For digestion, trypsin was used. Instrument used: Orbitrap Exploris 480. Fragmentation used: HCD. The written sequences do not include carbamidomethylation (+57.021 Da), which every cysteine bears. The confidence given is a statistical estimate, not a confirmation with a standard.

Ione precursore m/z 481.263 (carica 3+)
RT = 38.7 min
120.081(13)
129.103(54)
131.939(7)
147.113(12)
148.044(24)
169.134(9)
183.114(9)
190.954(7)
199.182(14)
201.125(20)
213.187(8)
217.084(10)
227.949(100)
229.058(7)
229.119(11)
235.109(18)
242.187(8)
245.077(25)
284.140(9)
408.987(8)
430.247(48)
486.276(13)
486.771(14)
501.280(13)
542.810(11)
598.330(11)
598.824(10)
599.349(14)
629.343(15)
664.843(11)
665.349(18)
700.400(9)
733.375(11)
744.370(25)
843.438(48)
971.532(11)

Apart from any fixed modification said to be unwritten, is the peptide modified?
No modification to report.

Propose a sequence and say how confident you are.
1. LDELKVDQAPWK, 99%

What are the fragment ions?
129.10 y1-H2O
430.25 y3
843.44 y7
245.08 DE internal
744.37 y6
201.13 a2
665.35 y11^2+ isotope
629.34 y5
599.35 b5
486.28 y8^2+
501.28 y4
147.11 y1
664.84 y11^2+
542.81 y9^2+
229.12 b2
598.33 y10-H2O^2+
971.53 y8
598.82 y10-NH3^2+
217.08 DE-CO internal
284.14 PW internal
242.19 LK internal